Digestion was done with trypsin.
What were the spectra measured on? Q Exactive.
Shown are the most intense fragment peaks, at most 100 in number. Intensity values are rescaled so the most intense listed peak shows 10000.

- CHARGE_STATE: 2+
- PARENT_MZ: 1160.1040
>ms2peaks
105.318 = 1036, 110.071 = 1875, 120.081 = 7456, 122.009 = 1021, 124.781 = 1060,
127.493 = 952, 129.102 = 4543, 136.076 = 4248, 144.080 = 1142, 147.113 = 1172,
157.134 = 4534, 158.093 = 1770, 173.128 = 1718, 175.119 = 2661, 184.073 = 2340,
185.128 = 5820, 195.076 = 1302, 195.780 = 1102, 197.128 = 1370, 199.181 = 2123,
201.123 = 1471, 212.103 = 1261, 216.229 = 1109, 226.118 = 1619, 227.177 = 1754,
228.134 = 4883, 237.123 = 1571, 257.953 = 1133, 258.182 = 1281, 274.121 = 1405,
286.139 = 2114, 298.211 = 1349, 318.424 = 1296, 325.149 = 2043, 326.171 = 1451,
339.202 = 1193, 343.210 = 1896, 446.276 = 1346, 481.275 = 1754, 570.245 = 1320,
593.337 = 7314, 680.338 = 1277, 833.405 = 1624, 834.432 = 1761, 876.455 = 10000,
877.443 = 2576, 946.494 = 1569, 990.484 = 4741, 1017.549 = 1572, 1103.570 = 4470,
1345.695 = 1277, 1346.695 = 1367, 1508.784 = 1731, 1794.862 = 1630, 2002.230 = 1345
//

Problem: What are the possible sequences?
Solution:
* AILNNPSTYEILNPADFGLTR - 99%

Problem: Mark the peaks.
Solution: y8 = 876.455 | F immonium = 120.081 | y5 = 593.337 | b2 = 185.128 | internal-LN = 228.134 | y9 = 990.484 | a2 = 157.134 | y10 = 1103.570 | Y immonium = 136.076 | y1 = 175.119 | internal-PST = 286.139 | y1-NH3 = 158.093 | y13 = 1508.784 | y12 M+1 = 1346.695 | b3 = 298.211 | y4 = 446.276 | y12 = 1345.695 | internal-NP = 212.103

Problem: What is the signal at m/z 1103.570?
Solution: The signal at m/z 1103.570 corresponds to y10, namely the last 10 residues (LNPADFGLTR), charge 1+.

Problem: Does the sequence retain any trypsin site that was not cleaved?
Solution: Missed sites: 0.

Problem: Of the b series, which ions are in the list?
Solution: b2 and b3.

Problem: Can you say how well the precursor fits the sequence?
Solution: The calculated m/z comes out at 1160.1026, for an error of +1.2 ppm.